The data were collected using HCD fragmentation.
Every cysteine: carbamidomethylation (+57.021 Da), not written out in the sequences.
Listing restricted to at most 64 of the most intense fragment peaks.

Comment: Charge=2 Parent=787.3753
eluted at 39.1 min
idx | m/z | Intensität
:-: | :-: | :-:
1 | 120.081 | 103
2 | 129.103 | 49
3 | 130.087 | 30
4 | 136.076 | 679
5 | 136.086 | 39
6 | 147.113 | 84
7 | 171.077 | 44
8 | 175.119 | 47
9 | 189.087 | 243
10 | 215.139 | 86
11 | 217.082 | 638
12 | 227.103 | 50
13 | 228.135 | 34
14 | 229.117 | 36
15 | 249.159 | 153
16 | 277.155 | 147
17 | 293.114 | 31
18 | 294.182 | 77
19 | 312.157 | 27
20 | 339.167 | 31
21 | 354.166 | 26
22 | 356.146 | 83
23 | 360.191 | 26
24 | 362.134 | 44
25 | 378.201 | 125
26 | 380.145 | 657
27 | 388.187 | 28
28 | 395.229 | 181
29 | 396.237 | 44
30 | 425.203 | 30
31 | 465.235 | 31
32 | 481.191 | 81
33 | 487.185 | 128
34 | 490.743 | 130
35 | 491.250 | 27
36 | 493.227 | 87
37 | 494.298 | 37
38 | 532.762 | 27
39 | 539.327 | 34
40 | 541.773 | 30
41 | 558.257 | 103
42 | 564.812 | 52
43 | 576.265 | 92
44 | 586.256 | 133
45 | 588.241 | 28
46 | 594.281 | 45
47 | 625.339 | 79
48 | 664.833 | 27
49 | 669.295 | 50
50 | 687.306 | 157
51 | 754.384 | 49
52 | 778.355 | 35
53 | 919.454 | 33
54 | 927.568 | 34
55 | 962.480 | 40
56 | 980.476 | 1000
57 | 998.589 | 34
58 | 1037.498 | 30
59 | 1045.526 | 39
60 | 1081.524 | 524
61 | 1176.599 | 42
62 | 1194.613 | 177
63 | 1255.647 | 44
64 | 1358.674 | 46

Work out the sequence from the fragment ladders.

The precursor's neutral mass is 1572.736 Da, given m/z 787.3753 and charge 2+.

Starting from water plus a proton (19.018), the y series reads from the C-terminus:
y1 147.113: +128.095 = K
y2 294.182: +147.069 = F
y3 395.229: +101.047 = T
y4 494.298: +99.069 = V
y5 625.339: +131.041 = M
y6 754.384: +129.045 = E
y8 980.476: +226.092 = possibly E + P (order not shown)
y9 1081.524: +101.048 = T
y10 1194.613: +113.089 = L/I
From the final y ion to the full peptide (MH+): 379.13 = a gap that this step does not resolve

Stepping through the b ions from the N-terminus, beginning from a proton (1.007):
b2 217.082: +216.075 = possibly D + T, or E + S (order not shown)
b3 380.145: +163.063 = Y
b4 493.227: +113.082 = L/I
b5 594.281: +101.054 = T

Partial sequence: {216.075}YLT{226.092}EMVTFK. Read L as L or I.

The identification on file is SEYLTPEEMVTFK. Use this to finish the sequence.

- SE: calculated 216.075, observed 216.075
- PE: calculated 226.095, observed 226.092
The whole peptide comes to 1572.738 Da, against 1572.736 measured.

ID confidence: 99%
Annotation:
120.081 → immonium F
129.103 → y1-H2O
130.087 → y1-NH3
136.076 → immonium Y
147.113 → y1
189.087 → a2
215.139 → int(LT)
217.082 → b2
227.103 → int(PE)
277.155 → y2-NH3
293.114 → int(EY)
294.182 → y2
356.146 → int(PEE)
362.134 → b3-H2O
378.201 → y3-NH3
380.145 → b3
395.229 → y3
465.235 → a4
487.185 → int(PEEM)
490.743 → y8^2
493.227 → b4
494.298 → y4
576.265 → b5-H2O
586.256 → int(PEEMV)
594.281 → b5
625.339 → y5
687.306 → int(PEEMVT)
754.384 → y6
980.476 → y8
1081.524 → y9
1176.599 → y10-H2O
1194.613 → y10